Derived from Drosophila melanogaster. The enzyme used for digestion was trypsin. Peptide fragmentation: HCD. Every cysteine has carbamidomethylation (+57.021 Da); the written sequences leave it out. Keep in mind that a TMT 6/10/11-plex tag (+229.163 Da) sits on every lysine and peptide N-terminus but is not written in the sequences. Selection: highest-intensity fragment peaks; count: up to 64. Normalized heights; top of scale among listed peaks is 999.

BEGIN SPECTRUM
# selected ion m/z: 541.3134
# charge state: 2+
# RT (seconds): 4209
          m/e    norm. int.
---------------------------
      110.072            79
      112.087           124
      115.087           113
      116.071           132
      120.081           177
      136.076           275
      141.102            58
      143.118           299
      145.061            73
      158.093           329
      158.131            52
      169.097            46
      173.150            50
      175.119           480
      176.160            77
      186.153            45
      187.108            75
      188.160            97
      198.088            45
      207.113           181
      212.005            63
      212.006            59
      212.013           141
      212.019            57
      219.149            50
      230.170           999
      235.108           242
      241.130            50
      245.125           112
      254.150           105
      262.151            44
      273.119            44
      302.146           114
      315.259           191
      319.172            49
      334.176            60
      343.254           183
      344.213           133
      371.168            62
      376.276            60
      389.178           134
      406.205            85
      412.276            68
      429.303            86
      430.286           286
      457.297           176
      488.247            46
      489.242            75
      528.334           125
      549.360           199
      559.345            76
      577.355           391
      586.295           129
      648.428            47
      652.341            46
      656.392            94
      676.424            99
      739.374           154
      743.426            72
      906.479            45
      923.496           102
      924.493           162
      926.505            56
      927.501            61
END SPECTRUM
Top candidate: ISFVSGSR (prob. 0.99)
Mods: only the fixed ones
Mass error: -0.7 ppm
Bonds covered: 7 of 7
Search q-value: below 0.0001
Peaks accounted for: {"tag ion": 230.170, "y1": 175.119, "b3": 577.355, "y1-NH3": 158.093, "b2": 430.286, "a3": 549.360, "a1": 315.259, "b1": 343.254, "F immonium": 120.081, "y7": 739.374, "y4-NH3": 389.178, "R-NH3 immonium": 112.087, "y3-NH3": 302.146, "y2-NH3": 245.125, "b4": 676.424, "y4": 406.205, "b3-H2O": 559.345, "b2-H2O": 412.276, "int. SFV": 334.176, "y3": 319.172, "a4": 648.428, "y5-NH3": 488.247, "y6": 652.341, "y2": 262.151}